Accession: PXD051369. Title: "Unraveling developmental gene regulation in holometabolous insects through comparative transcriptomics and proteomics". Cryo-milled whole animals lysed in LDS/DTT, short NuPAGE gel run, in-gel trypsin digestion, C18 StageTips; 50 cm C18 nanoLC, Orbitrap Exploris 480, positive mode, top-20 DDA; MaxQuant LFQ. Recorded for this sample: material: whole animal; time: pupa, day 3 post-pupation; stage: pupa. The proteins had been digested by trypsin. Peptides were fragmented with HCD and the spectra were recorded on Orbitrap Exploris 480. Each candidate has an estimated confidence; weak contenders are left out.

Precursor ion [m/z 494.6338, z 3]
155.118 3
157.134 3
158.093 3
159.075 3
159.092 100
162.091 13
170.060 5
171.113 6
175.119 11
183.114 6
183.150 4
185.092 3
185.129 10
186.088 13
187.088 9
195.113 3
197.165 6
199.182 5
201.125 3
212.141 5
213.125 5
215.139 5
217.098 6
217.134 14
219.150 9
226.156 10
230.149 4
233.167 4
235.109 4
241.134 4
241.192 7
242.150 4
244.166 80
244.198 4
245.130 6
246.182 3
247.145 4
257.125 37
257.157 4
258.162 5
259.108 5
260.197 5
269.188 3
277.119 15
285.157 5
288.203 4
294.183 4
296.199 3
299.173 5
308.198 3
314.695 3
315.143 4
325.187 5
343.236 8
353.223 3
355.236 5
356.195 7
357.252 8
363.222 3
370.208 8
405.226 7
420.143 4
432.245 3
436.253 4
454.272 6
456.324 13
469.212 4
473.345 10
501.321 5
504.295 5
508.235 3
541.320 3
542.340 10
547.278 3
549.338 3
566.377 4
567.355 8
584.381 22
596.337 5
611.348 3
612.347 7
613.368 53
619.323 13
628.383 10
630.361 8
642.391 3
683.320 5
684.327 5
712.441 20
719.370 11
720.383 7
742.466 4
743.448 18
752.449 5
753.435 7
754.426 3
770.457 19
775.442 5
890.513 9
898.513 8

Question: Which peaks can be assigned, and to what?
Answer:
157.134  internal AL-CO
158.093  internal AN-CO
159.092  imm(W)
171.113  internal VA
185.129  internal AL
186.088  internal AN
212.141  b2-H2O
213.125  b2-NH3
215.139  internal TL
226.156  y2-H2O
230.149  b2
242.150  internal LQ
244.166  y2
257.125  internal ANA
285.157  internal VAN
299.173  internal NAL
343.236  b3
355.236  internal LLQ
356.195  internal VANA
357.252  y3
370.208  internal ANAL
456.324  b4
541.320  internal LLQW
542.340  y5
566.377  b5-H2O
567.355  b5-NH3
584.381  b5
596.337  y6-NH3
611.348  b11-NH3^2
613.368  y6
712.441  y7
742.466  a6
752.449  b6-H2O
753.435  b6-NH3
770.457  b6
898.513  y8

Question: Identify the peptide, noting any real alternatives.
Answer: KTLLQWVANALPK
Conf.: very strong, 99%
Competing matches: none close

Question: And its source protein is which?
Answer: Nesprin-1 (A0A8R2LZE5), residues 326 to 338; it is shared, with other genes numbering 8.

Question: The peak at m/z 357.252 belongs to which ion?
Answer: m/z 357.252: y3, the last 3 residues (LPK), charge 1+.